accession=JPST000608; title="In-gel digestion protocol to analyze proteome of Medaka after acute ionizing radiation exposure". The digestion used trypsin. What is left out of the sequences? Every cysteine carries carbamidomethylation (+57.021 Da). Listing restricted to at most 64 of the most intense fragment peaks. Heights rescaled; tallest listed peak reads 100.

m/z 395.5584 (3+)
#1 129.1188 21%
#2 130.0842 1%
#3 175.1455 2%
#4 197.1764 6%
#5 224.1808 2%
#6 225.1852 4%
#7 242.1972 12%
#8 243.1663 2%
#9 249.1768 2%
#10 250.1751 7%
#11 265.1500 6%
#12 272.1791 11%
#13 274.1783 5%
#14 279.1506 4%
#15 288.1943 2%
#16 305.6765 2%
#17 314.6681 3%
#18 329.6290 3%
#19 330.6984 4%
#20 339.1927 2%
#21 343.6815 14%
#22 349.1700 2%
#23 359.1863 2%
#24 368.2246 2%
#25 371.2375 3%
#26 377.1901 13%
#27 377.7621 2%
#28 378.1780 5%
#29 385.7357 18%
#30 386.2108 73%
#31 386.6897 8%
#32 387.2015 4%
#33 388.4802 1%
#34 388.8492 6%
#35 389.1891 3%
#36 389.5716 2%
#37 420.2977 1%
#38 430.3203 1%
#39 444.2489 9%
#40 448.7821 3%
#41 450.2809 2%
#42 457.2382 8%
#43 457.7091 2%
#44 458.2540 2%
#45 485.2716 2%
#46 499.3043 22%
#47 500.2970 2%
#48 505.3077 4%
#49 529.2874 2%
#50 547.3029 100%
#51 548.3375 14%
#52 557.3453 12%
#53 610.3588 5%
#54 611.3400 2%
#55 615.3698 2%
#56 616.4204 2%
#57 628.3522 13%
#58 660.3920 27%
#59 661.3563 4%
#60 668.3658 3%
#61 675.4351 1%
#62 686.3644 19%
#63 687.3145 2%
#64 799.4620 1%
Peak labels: 272.1791 y2 +PR | 386.2108 y3 +N | 499.3043 y4 +I | 628.3522 y5 +E | 314.6681 y5^2 | 485.2716 y8^2 +EVL | 444.2489 b4 | 557.3453 b5 +L | 686.3644 b6 +E | 343.6815 b6^2 | 799.4620 b7 +I | 457.2382 b8^2 +N | 305.6765 y5-H2O^2 | 668.3658 b6-H2O
ID: SKEVLEINPR (high)
Modified residues: none
Molecular formula: C51H89N15O17
Theoretical neutral mass: 1183.6561 Da
Explained intensity: 36%
Neutral mass: 1183.653 Da
Order taken from the database: S1-K2, E3-V4, P9-R10